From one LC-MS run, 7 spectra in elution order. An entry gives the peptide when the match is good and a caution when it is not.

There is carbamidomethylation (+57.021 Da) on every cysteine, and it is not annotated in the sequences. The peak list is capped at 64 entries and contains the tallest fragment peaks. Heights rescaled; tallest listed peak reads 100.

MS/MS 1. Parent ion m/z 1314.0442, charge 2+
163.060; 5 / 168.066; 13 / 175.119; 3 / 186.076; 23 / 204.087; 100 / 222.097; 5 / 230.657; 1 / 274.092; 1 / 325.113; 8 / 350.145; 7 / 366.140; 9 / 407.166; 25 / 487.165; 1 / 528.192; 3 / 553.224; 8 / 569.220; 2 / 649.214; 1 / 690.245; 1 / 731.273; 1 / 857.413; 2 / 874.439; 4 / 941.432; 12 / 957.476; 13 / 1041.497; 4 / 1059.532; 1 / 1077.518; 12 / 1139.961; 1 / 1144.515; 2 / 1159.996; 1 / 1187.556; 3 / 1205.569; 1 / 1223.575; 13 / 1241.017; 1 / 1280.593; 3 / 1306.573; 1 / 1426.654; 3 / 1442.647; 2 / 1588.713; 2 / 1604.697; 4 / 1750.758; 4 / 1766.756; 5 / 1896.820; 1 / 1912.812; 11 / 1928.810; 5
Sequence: no peptide assigned

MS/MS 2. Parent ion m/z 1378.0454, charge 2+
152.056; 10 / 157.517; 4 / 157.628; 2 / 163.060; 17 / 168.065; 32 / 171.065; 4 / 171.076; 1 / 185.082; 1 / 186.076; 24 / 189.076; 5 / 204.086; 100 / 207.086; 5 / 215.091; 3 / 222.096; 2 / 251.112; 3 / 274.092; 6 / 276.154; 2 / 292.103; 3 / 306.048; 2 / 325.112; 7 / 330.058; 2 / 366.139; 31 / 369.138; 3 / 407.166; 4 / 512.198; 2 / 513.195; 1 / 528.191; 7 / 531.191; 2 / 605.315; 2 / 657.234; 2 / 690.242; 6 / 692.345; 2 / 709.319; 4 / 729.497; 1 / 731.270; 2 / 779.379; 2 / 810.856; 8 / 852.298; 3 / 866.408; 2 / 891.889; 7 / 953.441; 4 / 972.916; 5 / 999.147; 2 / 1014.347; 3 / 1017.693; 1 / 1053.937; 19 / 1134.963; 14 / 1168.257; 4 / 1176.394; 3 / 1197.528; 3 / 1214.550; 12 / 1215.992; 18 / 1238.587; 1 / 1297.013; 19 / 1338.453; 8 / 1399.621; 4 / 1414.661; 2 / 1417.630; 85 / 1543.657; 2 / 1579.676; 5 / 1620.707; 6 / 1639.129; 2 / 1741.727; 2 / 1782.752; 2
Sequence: FNSSSSSLEEK plus an N-glycan near 1541 Da; its composition is open
Confidence: good, 90%
Other possibilities: n/a
Explained peaks: oxonium HexNAc-2H2O at 168.065, oxonium HexNAc-H2O at 186.076, oxonium HexNAc at 204.086, y2 at 276.154, oxonium HexHexNAc at 366.139, oxonium Hex2HexNAc at 528.191, y5 at 605.315, y6 at 692.345, Y1^2 at 709.319, y7 at 779.379, Y2^2 at 810.856, y8 at 866.408, Y3^2 at 891.889, y9 at 953.441, Y4^2 at 972.916, Y5^2 at 1053.937, Y0 at 1214.550, Y1 at 1417.630, Y2 at 1620.707, Y3 at 1782.752

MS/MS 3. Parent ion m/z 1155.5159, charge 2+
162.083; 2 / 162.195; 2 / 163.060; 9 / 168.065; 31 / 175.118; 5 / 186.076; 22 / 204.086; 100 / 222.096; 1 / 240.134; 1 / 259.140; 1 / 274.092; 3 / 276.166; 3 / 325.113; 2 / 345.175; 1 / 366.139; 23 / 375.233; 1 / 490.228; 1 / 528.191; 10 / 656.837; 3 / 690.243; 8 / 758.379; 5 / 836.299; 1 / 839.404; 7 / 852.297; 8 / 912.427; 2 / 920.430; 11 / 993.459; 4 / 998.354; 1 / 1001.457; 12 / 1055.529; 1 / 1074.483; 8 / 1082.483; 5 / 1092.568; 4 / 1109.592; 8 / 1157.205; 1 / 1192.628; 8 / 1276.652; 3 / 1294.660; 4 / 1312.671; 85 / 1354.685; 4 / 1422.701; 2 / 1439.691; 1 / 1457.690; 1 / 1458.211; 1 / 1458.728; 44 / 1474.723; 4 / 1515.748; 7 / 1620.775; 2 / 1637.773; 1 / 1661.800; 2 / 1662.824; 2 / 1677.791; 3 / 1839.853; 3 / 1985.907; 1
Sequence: GSLSYLN(+1200.43)VTR
Confidence: good, 90%
Other possibilities: n/a
Explained peaks: oxonium HexNAc-2H2O at 168.065, y1 at 175.118, oxonium HexNAc-H2O at 186.076, oxonium HexNAc at 204.086, b3-18 at 240.134, y2-17 at 259.140, y2 at 276.166, b4 at 345.175, oxonium HexHexNAc at 366.139, y3 at 375.233, b5-18 at 490.228, oxonium Hex2HexNAc at 528.191, Y1^2 at 656.837, Y2^2 at 758.379, Y3^2 at 839.404, Y4^2 at 920.430, Y5^2 at 1001.457, Y0 at 1109.592, Y1 at 1312.671, Y1+Fuc at 1458.728, Y2 at 1515.748, Y2+Fuc at 1661.800, Y3 at 1677.791, Y4 at 1839.853

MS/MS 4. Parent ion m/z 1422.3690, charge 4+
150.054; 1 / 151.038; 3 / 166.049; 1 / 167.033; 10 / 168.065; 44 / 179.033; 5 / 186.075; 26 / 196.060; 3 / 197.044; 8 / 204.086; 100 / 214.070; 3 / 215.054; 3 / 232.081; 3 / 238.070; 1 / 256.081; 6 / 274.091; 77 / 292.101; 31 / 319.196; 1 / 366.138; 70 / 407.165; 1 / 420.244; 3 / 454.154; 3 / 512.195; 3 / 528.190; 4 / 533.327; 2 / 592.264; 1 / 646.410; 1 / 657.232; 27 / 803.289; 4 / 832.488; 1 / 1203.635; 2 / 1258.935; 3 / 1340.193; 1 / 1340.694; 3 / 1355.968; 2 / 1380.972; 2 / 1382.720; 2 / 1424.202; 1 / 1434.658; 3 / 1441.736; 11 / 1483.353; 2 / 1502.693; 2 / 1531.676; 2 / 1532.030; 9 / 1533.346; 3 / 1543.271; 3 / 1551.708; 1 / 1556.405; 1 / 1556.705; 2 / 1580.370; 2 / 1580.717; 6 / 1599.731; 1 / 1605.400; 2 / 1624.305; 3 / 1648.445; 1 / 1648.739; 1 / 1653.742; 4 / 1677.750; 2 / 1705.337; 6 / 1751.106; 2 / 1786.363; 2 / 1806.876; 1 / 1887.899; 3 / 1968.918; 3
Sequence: MVSHHN(+3007.06)LTTGATLINEQWLLTTAK
Confidence: good, 90%
Other possibilities: n/a
Explained peaks: oxonium HexNAc-2H2O at 168.065, oxonium HexNAc-H2O at 186.075, oxonium HexNAc at 204.086, oxonium NeuAc-H2O at 274.091, oxonium NeuAc at 292.101, y3 at 319.196, oxonium HexHexNAc at 366.138, y4 at 420.244, oxonium HexHexNAcFuc at 512.195, oxonium Hex2HexNAc at 528.190, y5 at 533.327, b5 at 592.264, y6 at 646.410, oxonium HexHexNAcNeuAc at 657.232, y7 at 832.488, y10 at 1203.635, Y0^2 at 1340.193, Y0^2 isotope at 1340.694, Y1^2 at 1441.736, Y2^2 at 1543.271, Y3^2 at 1624.305, Y4^2 at 1705.337, Y5^2 at 1786.363

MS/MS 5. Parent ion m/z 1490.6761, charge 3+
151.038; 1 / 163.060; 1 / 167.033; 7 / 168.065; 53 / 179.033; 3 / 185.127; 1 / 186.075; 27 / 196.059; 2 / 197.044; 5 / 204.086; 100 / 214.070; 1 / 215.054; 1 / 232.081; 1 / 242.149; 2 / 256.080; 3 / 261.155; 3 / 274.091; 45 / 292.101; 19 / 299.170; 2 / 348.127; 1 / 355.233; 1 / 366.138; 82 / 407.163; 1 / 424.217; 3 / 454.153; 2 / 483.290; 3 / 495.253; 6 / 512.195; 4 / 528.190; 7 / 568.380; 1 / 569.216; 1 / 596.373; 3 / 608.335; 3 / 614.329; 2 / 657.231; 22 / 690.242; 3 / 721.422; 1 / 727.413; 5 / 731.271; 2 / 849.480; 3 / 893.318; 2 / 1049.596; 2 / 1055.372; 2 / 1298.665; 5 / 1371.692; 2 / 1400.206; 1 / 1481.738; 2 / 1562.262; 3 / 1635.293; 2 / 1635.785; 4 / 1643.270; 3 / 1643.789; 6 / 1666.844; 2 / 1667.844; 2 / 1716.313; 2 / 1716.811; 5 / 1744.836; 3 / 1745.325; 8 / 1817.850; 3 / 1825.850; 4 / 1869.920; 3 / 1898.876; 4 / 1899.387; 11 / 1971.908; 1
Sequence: AIIQGLMPDQNYTVQIIAYNK with an N-glycan of about 2077 Da, composition not settled
Confidence: good, 90%
Other possibilities: n/a
Explained peaks: oxonium HexNAc-2H2O at 168.065, b2 at 185.127, oxonium HexNAc-H2O at 186.075, oxonium HexNAc at 204.086, internal IQ at 242.149, y2 at 261.155, internal IQG at 299.170, internal IIQ at 355.233, oxonium HexHexNAc at 366.138, y3 at 424.217, b5 at 483.290, y4 at 495.253, oxonium HexHexNAcFuc at 512.195, oxonium Hex2HexNAc at 528.190, a6 at 568.380, b6 at 596.373, y5 at 608.335, y6 at 721.422, b7 at 727.413, y7 at 849.480, y9 at 1049.596, Y1^2 at 1298.665, Y1+Fuc^2 at 1371.692, Y2^2 at 1400.206, Y4^2 at 1562.262, Y5^2 at 1643.270, y14 at 1666.844, y14 isotope at 1667.844

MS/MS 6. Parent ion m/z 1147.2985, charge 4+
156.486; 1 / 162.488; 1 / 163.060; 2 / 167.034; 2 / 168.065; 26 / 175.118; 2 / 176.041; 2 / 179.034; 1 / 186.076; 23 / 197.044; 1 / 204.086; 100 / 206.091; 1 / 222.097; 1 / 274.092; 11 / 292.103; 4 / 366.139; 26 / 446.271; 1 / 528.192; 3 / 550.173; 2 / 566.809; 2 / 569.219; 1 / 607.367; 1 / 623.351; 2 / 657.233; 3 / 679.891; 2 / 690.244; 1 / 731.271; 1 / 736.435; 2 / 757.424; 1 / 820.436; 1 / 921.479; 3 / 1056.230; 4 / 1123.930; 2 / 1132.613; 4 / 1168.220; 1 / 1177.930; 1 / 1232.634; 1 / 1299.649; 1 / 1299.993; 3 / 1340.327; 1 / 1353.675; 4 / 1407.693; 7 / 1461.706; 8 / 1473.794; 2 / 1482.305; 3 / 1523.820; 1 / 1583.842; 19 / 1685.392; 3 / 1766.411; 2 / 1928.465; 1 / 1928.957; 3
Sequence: LSLHRPALEDLLLGSEANLTCTLTGLR, glycosylated (about 1623 Da of glycan, composition uncertain)
Confidence: good, 90%
Other possibilities: n/a
Explained peaks: oxonium HexNAc-2H2O at 168.065, y1 at 175.118, oxonium HexNAc-H2O at 186.076, oxonium HexNAc at 204.086, oxonium HexHexNAc at 366.139, y4 at 446.271, oxonium Hex2HexNAc at 528.192, b10^2 at 566.809, b5 at 607.367, b11^2 at 623.351, b12^2 at 679.891, b13^2 at 736.435, y7 at 820.436, y8 at 921.479, Y1^3 at 1056.230, Y2^3 at 1123.930, b10 at 1132.613, Y3^3 at 1177.930, Y0^2 at 1482.305, Y1^2 at 1583.842, Y2^2 at 1685.392, Y3^2 at 1766.411, Y5^2 at 1928.465, Y5^2 isotope at 1928.957

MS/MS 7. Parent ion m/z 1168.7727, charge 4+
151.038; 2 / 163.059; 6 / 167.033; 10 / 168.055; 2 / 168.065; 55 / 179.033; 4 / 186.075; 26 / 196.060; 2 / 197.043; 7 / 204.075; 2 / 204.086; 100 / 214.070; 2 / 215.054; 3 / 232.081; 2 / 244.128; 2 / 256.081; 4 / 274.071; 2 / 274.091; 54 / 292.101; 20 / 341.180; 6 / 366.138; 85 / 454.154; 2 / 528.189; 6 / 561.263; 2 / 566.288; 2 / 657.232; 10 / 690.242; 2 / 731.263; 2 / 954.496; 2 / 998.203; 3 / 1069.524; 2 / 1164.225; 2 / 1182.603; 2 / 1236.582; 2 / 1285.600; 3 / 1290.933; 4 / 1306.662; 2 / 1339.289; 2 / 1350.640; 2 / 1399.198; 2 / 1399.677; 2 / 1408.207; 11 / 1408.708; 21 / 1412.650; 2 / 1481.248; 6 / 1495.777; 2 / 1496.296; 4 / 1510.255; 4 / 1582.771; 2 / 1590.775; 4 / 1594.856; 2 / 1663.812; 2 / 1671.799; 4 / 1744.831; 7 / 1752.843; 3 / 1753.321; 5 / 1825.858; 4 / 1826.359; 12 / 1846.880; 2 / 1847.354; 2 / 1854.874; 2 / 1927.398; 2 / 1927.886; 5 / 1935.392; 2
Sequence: AFEN(+2059.73)VTDLQWLILDHNLLENSK
Confidence: good, 90%
Other possibilities: n/a
Explained peaks: oxonium HexNAc-2H2O at 168.065, oxonium HexNAc-H2O at 186.075, oxonium HexNAc at 204.086, oxonium NeuAc-H2O at 274.091, oxonium NeuAc at 292.101, oxonium HexHexNAc at 366.138, oxonium Hex2HexNAc at 528.189, b5 at 561.263, oxonium HexHexNAcNeuAc at 657.232, y8 at 954.496, y9 at 1069.524, y10 at 1182.603, Y0^2 at 1306.662, Y1^2 at 1408.207, Y1^2 isotope at 1408.708, Y1+Fuc^2 at 1481.248, Y2+Fuc^2 at 1582.771, Y3^2 at 1590.775, y13 at 1594.856, Y4^2 at 1671.799, Y5^2 at 1752.843

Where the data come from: Digestion of the proteins employed trypsin. Acquired with HCD fragmentation.